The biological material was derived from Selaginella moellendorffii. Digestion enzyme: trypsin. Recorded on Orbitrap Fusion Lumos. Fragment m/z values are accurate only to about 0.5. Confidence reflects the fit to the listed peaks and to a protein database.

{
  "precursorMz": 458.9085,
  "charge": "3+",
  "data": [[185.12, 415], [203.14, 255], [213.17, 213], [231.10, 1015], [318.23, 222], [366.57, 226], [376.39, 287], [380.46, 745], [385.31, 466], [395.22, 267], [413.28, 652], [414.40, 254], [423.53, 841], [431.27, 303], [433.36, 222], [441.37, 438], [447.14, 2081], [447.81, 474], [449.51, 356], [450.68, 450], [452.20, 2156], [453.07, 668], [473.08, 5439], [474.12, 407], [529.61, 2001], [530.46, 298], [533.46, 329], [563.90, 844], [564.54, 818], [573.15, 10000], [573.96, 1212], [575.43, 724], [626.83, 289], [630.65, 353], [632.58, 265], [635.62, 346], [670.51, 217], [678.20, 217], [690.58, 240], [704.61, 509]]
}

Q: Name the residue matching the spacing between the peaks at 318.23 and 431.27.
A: For a gap of 113.04, the match is leucine or isoleucine (L/I), with residue mass 113.08.

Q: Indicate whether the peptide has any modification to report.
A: No, none.

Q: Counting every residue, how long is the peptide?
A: A total of 13 residues.

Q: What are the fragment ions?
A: 203.14 a2, 231.10 b2, 318.23 b3, 423.53 y8²⁺, 431.27 b4, 447.14 y4, 473.08 y9²⁺, 529.61 y10²⁺, 563.90 y11-H2O²⁺, 573.15 y11²⁺

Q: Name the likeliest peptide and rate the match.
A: DDSIVLDGLGDKK (prob. 0.99)

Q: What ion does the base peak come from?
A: It is y11²⁺ at m/z 573.15: the last 11 residues (SIVLDGLGDKK), charge 2+.

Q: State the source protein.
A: Uncharacterized protein (SELMODRAFT_108429, D8S490), residues 341 to 353 (other genes whose proteins hold it: 1).